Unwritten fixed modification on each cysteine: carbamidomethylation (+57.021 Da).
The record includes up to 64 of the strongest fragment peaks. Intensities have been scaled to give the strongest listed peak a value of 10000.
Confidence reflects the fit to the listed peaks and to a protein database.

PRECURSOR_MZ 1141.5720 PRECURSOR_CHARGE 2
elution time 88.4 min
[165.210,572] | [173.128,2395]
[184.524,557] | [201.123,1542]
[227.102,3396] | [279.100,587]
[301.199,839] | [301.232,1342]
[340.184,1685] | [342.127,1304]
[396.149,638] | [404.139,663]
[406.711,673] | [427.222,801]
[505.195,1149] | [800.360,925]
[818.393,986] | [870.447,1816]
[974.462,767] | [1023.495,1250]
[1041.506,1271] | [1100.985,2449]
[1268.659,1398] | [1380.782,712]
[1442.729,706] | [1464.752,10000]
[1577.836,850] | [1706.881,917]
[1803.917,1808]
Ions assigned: 1041.506 y_8, 1464.752 y_12, 1577.836 y_13 +I, 1706.881 y_14 +E, 201.123 b_2 +TV, 818.393 b_7, 1023.495 y_8-H2O, 173.128 a_2, 227.102 internal PE, 340.184 internal PEI, 342.127 internal DPE, 505.195 internal YDPE
Assignment: TVYDPEIPVNIWDLGM[+15.9949]IYK
Probability correct: 90%
Chemical formula: C107H160N22O31S
Bonds covered: 5 of 18
Protein: MIP18 family-like domain-containing protein (PBR_2340, D8DU67)
Organism: Segatella baroniae
Measured neutral mass: 2281.129 Da
Order not fixed by the main ion series: T1-V2, Y3-P5, P8-I11, W12-K19

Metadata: The sample is from Segatella baroniae B14. Experimental condition: strain: B14; material: cells; medium: M2-B. The peptides come from proteins digested with trypsin. Fragmentation: HCD; instrument: Q Exactive HF.